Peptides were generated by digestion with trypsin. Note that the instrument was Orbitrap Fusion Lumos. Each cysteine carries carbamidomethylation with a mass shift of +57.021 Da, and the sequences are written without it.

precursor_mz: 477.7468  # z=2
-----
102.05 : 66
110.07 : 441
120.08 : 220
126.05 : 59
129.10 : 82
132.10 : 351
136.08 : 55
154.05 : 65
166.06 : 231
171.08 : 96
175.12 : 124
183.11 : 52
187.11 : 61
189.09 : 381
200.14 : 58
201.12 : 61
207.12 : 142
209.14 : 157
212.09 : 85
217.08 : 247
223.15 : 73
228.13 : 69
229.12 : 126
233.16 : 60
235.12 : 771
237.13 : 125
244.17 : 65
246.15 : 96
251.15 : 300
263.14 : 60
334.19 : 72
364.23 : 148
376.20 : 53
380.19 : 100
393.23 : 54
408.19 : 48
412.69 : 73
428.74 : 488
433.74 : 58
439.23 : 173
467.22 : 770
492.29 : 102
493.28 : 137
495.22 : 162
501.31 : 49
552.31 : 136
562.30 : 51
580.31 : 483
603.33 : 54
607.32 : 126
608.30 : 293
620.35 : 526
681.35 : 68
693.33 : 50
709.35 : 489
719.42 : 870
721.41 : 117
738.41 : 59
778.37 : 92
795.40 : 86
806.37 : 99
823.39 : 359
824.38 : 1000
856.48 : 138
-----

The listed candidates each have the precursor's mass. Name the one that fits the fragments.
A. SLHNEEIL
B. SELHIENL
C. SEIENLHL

B - SELHIENL.

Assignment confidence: almost certain, 98%
What each peak is:
  102.05 immonium E
  110.07 immonium H
  132.10 y1
  189.09 a2
  217.08 b2
  228.13 y2-H2O
  229.12 y2-NH3
  246.15 y2
  364.23 internal LHI
  380.19 internal ELH
  439.23 a4
  467.22 b4
  552.31 a5
  562.30 b5-H2O
  580.31 b5
  607.32 y5-H2O
  608.30 y5-NH3
  681.35 a6
  709.35 b6
  738.41 y6
  795.40 a7
  806.37 b7-NH3
  823.39 b7